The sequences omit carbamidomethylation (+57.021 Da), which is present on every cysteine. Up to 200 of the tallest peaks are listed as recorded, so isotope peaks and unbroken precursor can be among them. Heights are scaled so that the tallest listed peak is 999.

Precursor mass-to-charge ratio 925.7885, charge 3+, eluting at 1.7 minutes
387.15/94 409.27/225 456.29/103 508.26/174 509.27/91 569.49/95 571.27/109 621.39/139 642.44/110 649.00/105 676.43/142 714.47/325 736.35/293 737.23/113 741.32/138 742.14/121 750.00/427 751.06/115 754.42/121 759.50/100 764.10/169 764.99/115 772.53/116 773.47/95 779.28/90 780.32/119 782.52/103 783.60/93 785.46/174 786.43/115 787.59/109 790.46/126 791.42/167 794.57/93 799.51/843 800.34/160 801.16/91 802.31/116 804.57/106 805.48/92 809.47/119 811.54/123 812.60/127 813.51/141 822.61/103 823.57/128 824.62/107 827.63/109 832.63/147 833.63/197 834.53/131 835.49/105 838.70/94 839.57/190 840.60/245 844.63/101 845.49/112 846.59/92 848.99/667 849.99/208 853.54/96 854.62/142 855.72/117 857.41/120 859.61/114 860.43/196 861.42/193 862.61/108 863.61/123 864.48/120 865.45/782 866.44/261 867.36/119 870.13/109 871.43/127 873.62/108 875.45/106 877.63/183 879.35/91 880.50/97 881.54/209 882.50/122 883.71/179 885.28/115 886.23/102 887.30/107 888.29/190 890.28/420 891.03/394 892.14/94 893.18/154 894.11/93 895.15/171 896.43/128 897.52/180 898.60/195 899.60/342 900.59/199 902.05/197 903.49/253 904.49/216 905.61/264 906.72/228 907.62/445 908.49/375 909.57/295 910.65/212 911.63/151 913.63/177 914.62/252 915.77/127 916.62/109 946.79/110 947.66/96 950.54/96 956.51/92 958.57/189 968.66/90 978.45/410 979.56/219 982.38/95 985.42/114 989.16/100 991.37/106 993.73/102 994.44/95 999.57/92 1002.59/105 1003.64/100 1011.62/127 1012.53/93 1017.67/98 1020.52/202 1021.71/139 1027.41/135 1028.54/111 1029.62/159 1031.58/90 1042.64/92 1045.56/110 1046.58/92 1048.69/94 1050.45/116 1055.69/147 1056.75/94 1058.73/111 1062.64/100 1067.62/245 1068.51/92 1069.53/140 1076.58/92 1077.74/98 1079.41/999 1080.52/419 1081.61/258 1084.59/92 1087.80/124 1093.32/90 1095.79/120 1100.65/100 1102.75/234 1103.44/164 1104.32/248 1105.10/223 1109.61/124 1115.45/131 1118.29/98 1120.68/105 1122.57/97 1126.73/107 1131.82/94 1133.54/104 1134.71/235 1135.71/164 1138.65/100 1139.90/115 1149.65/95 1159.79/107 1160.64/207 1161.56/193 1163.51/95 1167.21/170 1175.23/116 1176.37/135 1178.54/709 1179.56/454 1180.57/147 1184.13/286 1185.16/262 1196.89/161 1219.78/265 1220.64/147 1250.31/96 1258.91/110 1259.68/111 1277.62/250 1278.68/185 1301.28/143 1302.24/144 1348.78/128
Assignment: APECIAFAGKHNMAVVTIEDLVAYR, weak, 60%; APECIAFAGQHNMAVVTIEDLVAYR, very weak, 25%
More than one peptide fits the precursor and some of the fragments.
Fragment assignments (best match): y4 at 508.26; y5 +L at 621.39; y6 +D at 736.35; y7 +E at 865.45; y8 +I at 978.45; y9 +T at 1079.41; y10 +V at 1178.54; y11 +V at 1277.62; y12 +A at 1348.78; y17++ at 958.57; y19++ +FA at 1067.62; b5 at 571.27; b8 +AFA at 860.43; b13++ at 714.47; b14++ +A at 750.00; b15++ +V at 799.51; b16++ +V at 848.99; b17++ +T at 899.60; b24++ at 1301.28; y6 isotope at 737.23; y7 isotope at 866.44; y8 isotope at 979.56; y9 isotope at 1080.52; y10 isotope at 1179.56; y11 isotope at 1278.68

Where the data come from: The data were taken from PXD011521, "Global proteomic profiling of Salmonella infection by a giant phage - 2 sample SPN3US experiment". Digestion enzyme: trypsin. Instrument = LTQ Orbitrap Velos. Fragment tolerance: 0.5 m/z.